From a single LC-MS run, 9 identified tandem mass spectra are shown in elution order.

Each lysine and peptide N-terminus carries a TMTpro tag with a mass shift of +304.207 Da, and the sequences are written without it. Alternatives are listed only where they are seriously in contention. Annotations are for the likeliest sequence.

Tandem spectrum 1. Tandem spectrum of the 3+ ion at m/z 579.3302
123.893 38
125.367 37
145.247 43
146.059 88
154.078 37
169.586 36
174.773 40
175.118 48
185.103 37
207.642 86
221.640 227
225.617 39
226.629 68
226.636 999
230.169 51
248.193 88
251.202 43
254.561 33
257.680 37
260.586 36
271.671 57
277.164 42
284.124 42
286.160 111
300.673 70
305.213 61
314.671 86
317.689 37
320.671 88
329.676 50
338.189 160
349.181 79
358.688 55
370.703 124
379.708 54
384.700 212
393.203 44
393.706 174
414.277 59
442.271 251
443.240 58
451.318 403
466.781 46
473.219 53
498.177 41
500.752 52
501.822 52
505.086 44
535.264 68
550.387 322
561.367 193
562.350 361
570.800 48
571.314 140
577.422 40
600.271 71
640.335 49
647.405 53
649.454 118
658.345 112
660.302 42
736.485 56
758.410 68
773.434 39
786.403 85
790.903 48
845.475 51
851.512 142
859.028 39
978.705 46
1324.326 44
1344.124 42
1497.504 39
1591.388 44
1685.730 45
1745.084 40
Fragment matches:
- y1+ +K, 451.318
- y2+ +V, 550.387
- y3+ +V, 649.454
- y4+ +S, 736.485
- y5+ +D, 851.512
- b1+ +H, 442.271
- b1++, 221.640
- b2+ +E, 571.314
- b2++, 286.160
- b3+ +S, 658.345
- b3++, 329.676
- b4+ +Q, 786.403
- b4++, 393.706
- b5++ +V, 443.240
- b6++ +D, 500.752
- b3-H2O+, 640.335
- b3-H2O++, 320.671
- b4-H2O++, 384.700
- b7-H2O++, 535.264
- a1+, 414.277
- a4+, 758.410
- tag ion, 305.213
Match: HESQVDSVVK
Posterior probability: 0.99
Alternative assignments: none close
PTMs: only the fixed ones; Molecular formula: C63[13C]14H128N16[15N]4O24; Calculated monoisotopic mass: 1734.9761 Da; Bonds covered: 9 of 9; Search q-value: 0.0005; Protein match: Receptor expression-enhancing protein 5 (Reep5, Q60870); Order not shown by the fragments: none

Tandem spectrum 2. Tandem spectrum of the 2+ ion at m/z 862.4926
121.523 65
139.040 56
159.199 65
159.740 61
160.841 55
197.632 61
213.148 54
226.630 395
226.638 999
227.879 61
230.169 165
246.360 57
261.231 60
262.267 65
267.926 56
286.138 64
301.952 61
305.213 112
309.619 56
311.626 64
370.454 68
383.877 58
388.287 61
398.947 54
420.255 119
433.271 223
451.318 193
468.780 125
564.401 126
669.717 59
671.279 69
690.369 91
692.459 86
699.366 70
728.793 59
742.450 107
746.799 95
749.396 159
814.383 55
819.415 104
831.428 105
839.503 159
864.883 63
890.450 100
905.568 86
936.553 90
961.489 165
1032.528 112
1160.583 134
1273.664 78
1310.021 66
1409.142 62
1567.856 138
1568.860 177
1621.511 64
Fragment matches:
- y1+ +K, 451.318
- y2+ +L, 564.401
- y3+ +Q, 692.459
- y6+ +AAA, 905.568
- b1+ +Q, 433.271
- b3+ +QE, 690.369
- b4+ +E, 819.415
- b5+ +A, 890.450
- b6+ +A, 961.489
- b7+ +A, 1032.528
- b8+ +Q, 1160.583
- b9+ +L, 1273.664
- tag ion, 305.213
Match: QQEEAAAQLK
Posterior probability: 0.99
Alternative assignments: none close
PTMs: only the fixed ones; Molecular formula: C62[13C]14H128N16[15N]4O24; Calculated monoisotopic mass: 1722.9761 Da; Bonds covered: 8 of 9; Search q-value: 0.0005; Protein match: Regulator of nonsense transcripts 2 (Upf2, A2AT37); Order not shown by the fragments: Q2-E3

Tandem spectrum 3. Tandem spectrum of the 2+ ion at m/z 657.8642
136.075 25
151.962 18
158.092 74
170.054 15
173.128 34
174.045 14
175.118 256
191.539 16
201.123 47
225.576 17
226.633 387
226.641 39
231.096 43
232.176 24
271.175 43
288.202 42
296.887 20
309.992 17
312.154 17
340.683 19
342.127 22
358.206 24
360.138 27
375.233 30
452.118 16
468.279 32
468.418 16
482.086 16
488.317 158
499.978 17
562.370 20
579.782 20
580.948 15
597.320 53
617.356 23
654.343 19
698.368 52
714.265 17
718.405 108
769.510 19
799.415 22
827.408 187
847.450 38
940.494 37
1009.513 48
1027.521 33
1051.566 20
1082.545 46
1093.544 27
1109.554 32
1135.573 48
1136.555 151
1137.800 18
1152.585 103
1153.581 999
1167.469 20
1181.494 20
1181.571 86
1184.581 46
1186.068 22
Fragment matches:
- y1+ +R, 175.118
- y2+ +L, 288.202
- y3+ +S, 375.233
- y4+ +L, 488.317
- y5+ +E, 617.356
- y6+ +T, 718.405
- y7+ +E, 847.450
- b1+ +Y, 468.279
- b2+ +E, 597.320
- b3+ +T, 698.368
- b4+ +E, 827.408
- b5+ +L, 940.494
- b6+ +S, 1027.521
- y1-NH3+, 158.092
- y2-NH3+, 271.175
- y3-NH3+, 358.206
- b6-H2O+, 1009.513
- a4+, 799.415
- int ETE-H2O, 342.127
- int ETE, 360.138
- imm. Y, 136.075
Match: YETELSLR
Posterior probability: 0.99
Alternative assignments: none close
PTMs: only the fixed ones; Molecular formula: C52[13C]7H96N12[15N]2O19; Calculated monoisotopic mass: 1313.7152 Da; Bonds covered: 7 of 7; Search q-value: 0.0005; Order not shown by the fragments: none

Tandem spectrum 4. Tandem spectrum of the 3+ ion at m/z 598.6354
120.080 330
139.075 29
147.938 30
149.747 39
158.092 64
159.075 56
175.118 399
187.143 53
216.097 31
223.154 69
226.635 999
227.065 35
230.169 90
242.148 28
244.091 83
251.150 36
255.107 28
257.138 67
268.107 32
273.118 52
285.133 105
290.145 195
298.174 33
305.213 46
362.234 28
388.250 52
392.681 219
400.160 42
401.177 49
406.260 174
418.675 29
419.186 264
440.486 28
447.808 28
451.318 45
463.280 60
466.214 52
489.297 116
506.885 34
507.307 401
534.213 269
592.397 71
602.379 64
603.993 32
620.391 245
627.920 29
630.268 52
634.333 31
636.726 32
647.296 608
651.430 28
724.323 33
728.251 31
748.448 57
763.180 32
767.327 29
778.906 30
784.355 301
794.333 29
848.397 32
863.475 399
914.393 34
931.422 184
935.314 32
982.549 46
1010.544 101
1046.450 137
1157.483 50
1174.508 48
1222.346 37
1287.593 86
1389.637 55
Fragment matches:
- y1+ +R, 175.118
- y2+ +D, 290.145
- y3+ +E, 419.186
- y4+ +D, 534.213
- y5+ +L, 647.296
- y6+ +H, 784.355
- y6++, 392.681
- y7+ +F, 931.422
- y7++, 466.214
- y8+ +D, 1046.450
- y9+ +Q, 1174.508
- y10+ +L, 1287.593
- b1+ +T, 406.260
- b2+ +T, 507.307
- b3+ +L, 620.391
- b4+ +Q, 748.448
- b5+ +D, 863.475
- b6+ +F, 1010.544
- y1-NH3+, 158.092
- y2-NH3+, 273.118
- y3-H2O+, 401.177
- y5-NH3+, 630.268
- y6-NH3+, 767.327
- y7-NH3+, 914.393
- y9-NH3+, 1157.483
- b2-H2O+, 489.297
- b3-H2O+, 602.379
- a3+, 592.397
- a6+, 982.549
- int QD-CO, 216.097
- int HL-CO, 223.154
- int LQ, 242.148
- int QD, 244.091
- int HL, 251.150
- int FH-CO, 257.138
- int FH, 285.133
- int DFH, 400.160
- imm. F, 120.080
- tag ion, 305.213
Match: TTLQDFHLDEDR
Posterior probability: 0.99
Alternative assignments: none close
PTMs: only the fixed ones; Molecular formula: C71[13C]7H121N19[15N]2O27; Calculated monoisotopic mass: 1792.8916 Da; Bonds covered: 11 of 11; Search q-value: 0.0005; Protein match: Pigment epithelium-derived factor (Serpinf1, P97298); Order not shown by the fragments: none

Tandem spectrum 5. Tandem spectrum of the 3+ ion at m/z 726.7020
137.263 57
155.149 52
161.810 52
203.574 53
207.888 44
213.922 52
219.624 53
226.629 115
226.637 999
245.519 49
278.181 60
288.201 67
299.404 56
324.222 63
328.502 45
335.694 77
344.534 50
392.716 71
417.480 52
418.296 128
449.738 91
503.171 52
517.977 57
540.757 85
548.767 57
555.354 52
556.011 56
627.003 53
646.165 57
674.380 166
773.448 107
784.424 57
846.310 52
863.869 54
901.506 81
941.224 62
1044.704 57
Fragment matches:
- y2+ +LR, 288.201
- y6+, 674.380
- y7+ +V, 773.448
- y8+ +Q, 901.506
- b1+ +I, 418.296
- b2+ +H, 555.354
- b2++, 278.181
- b3++ +D, 335.694
- b4+ +N, 784.424
- b4++, 392.716
- b5++ +N, 449.738
- b7-H2O++, 548.767
Match: IHDNNESYQVGLSELR
Posterior probability: 0.90
Alternative assignments: none close
PTMs: only the fixed ones; Molecular formula: C87[13C]7H149N25[15N]2O32; Calculated monoisotopic mass: 2177.1038 Da; Bonds covered: 9 of 15; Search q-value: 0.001; Protein match: RB1-inducible coiled-coil protein 1 (Rb1cc1, Q9ESK9); Order not shown by the fragments: E6-Y8, G11-E14, L15-R16

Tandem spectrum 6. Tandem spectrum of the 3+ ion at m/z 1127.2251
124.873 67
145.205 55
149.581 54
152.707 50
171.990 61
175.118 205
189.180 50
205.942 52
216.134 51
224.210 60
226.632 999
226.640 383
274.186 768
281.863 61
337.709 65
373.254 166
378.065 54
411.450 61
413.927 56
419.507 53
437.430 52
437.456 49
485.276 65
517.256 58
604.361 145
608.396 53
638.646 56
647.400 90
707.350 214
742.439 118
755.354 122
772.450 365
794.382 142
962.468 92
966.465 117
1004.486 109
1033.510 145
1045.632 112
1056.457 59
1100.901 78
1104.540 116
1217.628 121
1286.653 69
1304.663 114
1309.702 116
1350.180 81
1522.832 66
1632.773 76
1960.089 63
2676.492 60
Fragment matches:
- y4+, 742.439
- y9+, 1309.702
- b4+, 707.350
- b5+ +S, 794.382
- b7+ +PA, 962.468
- b8+ +A, 1033.510
- b9+ +A, 1104.540
- b10+ +L, 1217.628
- b11+ +S, 1304.663
- b11-H2O+, 1286.653
Match: TEGDSPAAALSPQM(+15.99)HQEPVQQDFSGK
Posterior probability: 0.90
Alternative assignments: none close
PTMs: oxidation on M14; Molecular formula: C132[13C]14H229N35[15N]4O50S; Calculated monoisotopic mass: 3378.6647 Da; Bonds covered: 9 of 25; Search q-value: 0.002; Protein match: Ankyrin-2 (Ank2, Q8C8R3); Order not shown by the fragments: T1-D4, P6-A7, P12-E17, P18-D22, F23-K26

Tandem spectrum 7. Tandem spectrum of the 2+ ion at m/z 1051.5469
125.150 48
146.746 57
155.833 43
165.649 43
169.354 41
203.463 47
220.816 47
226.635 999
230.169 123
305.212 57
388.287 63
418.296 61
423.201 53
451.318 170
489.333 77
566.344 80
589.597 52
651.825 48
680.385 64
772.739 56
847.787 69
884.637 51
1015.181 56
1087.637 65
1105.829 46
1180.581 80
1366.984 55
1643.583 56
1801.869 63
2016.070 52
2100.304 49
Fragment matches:
- y1+ +K, 451.318
- y2+ +D, 566.344
- y3+ +N, 680.385
- b1+ +L, 418.296
- b2+ +A, 489.333
- b8+, 1180.581
- tag ion, 305.212
Match: LAQESTMDIENDK
Posterior probability: 0.99
Alternative assignments: none close
PTMs: only the fixed ones; Molecular formula: C76[13C]14H150N18[15N]4O32S; Calculated monoisotopic mass: 2101.0858 Da; Bonds covered: 6 of 12; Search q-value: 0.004; Order not shown by the fragments: Q3-D8, I9-E10

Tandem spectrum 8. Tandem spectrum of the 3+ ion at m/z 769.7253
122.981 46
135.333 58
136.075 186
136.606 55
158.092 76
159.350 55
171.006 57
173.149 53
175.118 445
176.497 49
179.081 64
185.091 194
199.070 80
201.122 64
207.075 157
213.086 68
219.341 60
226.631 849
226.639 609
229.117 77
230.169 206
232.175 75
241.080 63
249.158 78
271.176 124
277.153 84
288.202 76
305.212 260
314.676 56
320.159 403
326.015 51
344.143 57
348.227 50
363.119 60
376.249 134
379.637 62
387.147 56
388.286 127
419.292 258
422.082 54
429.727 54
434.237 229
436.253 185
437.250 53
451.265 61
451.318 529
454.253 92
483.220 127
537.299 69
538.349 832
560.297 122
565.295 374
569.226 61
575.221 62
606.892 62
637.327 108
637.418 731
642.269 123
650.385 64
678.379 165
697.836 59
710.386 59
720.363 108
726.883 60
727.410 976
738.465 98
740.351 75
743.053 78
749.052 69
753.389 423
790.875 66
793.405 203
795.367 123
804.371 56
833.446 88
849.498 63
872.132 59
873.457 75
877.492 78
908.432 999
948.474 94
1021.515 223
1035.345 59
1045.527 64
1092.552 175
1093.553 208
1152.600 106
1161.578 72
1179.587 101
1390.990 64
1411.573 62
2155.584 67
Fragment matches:
- y1+ +K, 451.318
- y2+ +S, 538.349
- y3+ +V, 637.418
- y4+ +T, 738.465
- b1+ +M, 436.253
- b2+ +E, 565.295
- b3+ +I, 678.379
- b4+ +D, 793.405
- b5+ +D, 908.432
- b6+ +L, 1021.515
- b7+ +A, 1092.552
- b8+ +S, 1179.587
- y5-H2O+, 849.498
- b8-H2O+, 1161.578
- a2+, 537.299
- a3+, 650.385
- int IDD, 344.143
- tag ion, 305.212
- b1+ 13C, 437.250
- b7+ 13C, 1093.553
Match: MEIDDLASNM(+15.99)ETVSK
Posterior probability: 0.99
Alternative assignments: none close
PTMs: oxidation on M10; Molecular formula: C84[13C]14H165N19[15N]4O35S2; Calculated monoisotopic mass: 2306.1631 Da; Bonds covered: 12 of 14; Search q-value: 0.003; Protein match: Myosin-4 (Myh4, Q5SX39); Order not shown by the fragments: N9-E11

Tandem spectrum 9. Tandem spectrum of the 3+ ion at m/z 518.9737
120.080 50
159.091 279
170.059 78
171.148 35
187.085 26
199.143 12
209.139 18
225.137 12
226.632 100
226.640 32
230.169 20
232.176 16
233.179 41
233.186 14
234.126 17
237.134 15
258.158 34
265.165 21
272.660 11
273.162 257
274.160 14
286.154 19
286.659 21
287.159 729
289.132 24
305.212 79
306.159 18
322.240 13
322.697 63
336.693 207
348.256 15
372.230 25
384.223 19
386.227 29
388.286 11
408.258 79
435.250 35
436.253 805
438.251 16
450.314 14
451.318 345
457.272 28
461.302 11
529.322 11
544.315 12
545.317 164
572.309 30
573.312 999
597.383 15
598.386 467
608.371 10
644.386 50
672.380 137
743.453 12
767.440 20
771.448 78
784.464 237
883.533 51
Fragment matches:
- y1+ +K, 451.318
- y2+ +F, 598.386
- y3+ +W, 784.464
- y4+ +V, 883.533
- b1+ +M, 436.253
- b2+ +H, 573.312
- b2++, 287.159
- b3+ +V, 672.380
- b3++, 336.693
- b4+ +V, 771.448
- b4++, 386.227
- y3-NH3+, 767.440
- y3-NH3++, 384.223
- a1+, 408.258
- a2+, 545.317
- a3+, 644.386
- a4+, 743.453
- int VV-CO, 171.148
- int VV, 199.143
- int HV-CO, 209.139
- int HV, 237.134
- int VW-CO, 258.158
- int VW, 286.154
- imm. F, 120.080
- imm. W, 159.091
- tag ion, 305.212
Match: MHVVWFK
Posterior probability: 0.99
Alternative assignments: none close
PTMs: only the fixed ones; Molecular formula: C63[13C]14H117N13[15N]4O14S; Calculated monoisotopic mass: 1553.9038 Da; Bonds covered: 6 of 6; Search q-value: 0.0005; Protein match: Titin (Ttn, A2ASS6); Order not shown by the fragments: none

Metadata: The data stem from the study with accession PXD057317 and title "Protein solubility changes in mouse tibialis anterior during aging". Species of origin: Mus musculus. Sample conditions: material: tibialis anterior muscle; fraction: 54. Protein digestion was performed with trypsin. MS instrument: Orbitrap Exploris 480 | fragmentation: HCD.